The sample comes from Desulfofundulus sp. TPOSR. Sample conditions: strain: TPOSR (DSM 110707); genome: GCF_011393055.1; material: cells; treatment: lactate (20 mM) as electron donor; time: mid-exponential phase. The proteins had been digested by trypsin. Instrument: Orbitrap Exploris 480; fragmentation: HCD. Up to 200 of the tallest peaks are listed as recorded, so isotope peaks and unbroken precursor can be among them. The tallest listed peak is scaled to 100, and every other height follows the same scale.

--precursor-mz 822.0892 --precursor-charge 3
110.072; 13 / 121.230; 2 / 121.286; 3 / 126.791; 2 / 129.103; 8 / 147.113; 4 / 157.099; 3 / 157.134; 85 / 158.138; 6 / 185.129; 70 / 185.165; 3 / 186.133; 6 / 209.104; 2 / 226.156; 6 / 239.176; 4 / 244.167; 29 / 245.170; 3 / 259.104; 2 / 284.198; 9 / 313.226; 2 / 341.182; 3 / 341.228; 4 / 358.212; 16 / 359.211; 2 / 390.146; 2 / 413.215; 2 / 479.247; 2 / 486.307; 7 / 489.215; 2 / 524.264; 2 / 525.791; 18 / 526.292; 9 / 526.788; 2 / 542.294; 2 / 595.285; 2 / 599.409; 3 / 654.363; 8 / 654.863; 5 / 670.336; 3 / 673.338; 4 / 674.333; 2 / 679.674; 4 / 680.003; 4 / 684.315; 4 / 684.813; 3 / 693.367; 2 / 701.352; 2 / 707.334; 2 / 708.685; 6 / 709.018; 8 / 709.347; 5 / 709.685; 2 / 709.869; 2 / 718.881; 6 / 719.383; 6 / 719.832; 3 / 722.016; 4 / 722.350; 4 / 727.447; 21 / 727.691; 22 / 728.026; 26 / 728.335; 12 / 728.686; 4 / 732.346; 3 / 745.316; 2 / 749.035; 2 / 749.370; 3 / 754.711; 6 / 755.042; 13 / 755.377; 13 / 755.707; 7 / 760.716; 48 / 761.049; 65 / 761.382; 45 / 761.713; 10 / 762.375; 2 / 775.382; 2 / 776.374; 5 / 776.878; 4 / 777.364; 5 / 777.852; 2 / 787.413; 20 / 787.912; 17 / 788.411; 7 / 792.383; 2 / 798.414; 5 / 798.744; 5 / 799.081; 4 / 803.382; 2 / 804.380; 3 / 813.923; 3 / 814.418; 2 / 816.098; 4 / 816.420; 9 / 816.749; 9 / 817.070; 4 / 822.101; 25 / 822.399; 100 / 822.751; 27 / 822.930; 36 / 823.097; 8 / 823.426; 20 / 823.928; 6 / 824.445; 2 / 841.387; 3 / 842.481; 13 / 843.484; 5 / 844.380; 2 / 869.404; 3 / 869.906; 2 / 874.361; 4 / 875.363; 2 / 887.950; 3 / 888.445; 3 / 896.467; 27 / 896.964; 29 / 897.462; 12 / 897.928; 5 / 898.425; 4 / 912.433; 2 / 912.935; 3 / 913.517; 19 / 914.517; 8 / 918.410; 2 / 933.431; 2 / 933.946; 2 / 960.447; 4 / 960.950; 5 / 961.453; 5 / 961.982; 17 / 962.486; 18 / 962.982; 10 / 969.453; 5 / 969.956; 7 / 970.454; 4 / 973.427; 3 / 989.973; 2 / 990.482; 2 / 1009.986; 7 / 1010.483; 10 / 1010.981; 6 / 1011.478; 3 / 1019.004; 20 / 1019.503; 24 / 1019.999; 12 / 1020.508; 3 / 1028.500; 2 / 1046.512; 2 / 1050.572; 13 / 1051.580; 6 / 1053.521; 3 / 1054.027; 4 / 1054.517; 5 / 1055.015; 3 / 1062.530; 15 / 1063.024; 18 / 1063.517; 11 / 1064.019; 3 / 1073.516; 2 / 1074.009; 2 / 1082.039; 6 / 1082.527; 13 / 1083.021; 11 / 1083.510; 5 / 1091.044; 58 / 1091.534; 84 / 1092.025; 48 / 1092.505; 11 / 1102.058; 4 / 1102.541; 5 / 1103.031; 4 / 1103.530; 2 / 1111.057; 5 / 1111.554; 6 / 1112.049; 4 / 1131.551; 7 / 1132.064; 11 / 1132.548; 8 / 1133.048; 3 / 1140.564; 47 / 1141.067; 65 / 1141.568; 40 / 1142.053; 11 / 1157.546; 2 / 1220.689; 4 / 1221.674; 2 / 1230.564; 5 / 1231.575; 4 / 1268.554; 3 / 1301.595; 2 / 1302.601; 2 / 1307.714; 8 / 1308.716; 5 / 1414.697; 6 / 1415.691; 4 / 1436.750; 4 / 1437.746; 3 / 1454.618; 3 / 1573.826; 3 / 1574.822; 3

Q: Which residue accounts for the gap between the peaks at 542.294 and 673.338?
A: The distance between the peaks is 131.044, which fits the residue mass of methionine (M), 131.040.

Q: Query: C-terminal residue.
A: K, lysine.

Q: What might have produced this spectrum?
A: AIVGSNMFAHESGIHADGALKNPK, 0.99

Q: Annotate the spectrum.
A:
110.072 → immonium H
129.103 → y1-H2O
147.113 → y1
157.099 → int. VG
157.134 → a2
158.138 → a2 M+1
185.129 → b2
186.133 → b2 M+1
209.104 → int. AH
226.156 → y2-H2O
244.167 → y2
245.170 → y2 M+1
259.104 → int. GSN
284.198 → b3
313.226 → int. ALK
341.182 → y3-NH3
358.212 → y3
390.146 → int. GSNM
486.307 → y4
525.791 → y10²⁺
526.292 → y10²⁺ M+1
542.294 → b6
654.363 → y13²⁺
654.863 → y13²⁺ M+1
673.338 → b7
709.869 → y14-H2O²⁺
718.881 → y14²⁺
719.383 → y14²⁺ M+1
727.447 → y7
727.691 → y21³⁺
728.026 → y21³⁺ M+1
760.716 → y22³⁺
761.049 → y22³⁺ M+1
761.382 → y22³⁺ M+2
761.713 → y22³⁺ M+3
776.374 → b15²⁺
776.878 → b15²⁺ M+1
787.413 → y15²⁺
787.912 → y15²⁺ M+1
788.411 → y15²⁺ M+2
798.414 → y23³⁺
798.744 → y23³⁺ M+1
799.081 → y23³⁺ M+2
803.382 → b8-NH3
813.923 → y16-H2O²⁺
814.418 → y16-H2O²⁺ M+1
816.098 → precursor-H2O³⁺
816.420 → precursor-NH3³⁺
816.749 → precursor-NH3³⁺ M+1
842.481 → y8
843.484 → y8 M+1
869.404 → b17²⁺
869.906 → b17²⁺ M+1
887.950 → y17-NH3²⁺
888.445 → y17-NH3²⁺ M+1
896.467 → y17²⁺
896.964 → y17²⁺ M+1
897.462 → y17²⁺ M+2
897.928 → b18²⁺
898.425 → b18²⁺ M+1
913.517 → y9
914.517 → y9 M+1
933.431 → b19²⁺
961.982 → y18²⁺
962.486 → y18²⁺ M+1
962.982 → y18²⁺ M+2
989.973 → b20²⁺
990.482 → b20²⁺ M+1
1009.986 → y19-H2O²⁺
1010.483 → b10-H2O
1011.478 → b10-H2O M+1
1019.004 → y19²⁺
1019.503 → y19²⁺ M+1
1019.999 → y19²⁺ M+2
1020.508 → y19²⁺ M+3
1028.500 → b10
1050.572 → y10
1051.580 → y10 M+1
1053.521 → y20-H2O²⁺
1054.027 → b21²⁺
1062.530 → y20²⁺
1063.024 → y20²⁺ M+1
1063.517 → y20²⁺ M+2
1064.019 → y20²⁺ M+3
1082.039 → y21-H2O²⁺
1082.527 → y21-NH3²⁺
1083.021 → y21-NH3²⁺ M+1
1091.044 → y21²⁺
1102.058 → b22-H2O²⁺
1102.541 → b22-NH3²⁺
1111.057 → b22²⁺
1111.554 → b22²⁺ M+1
1112.049 → b22²⁺ M+2
1131.551 → y22-H2O²⁺
1132.064 → y22-NH3²⁺
1140.564 → y22²⁺
1141.067 → y22²⁺ M+1
1141.568 → y22²⁺ M+2
1157.546 → b11
1220.689 → y12
1301.595 → b13
1302.601 → b13 M+1
1307.714 → y13
1308.716 → y13 M+1
1414.697 → b14
1415.691 → b14 M+1
1436.750 → y14
1437.746 → y14 M+1
1573.826 → y15
1574.822 → y15 M+1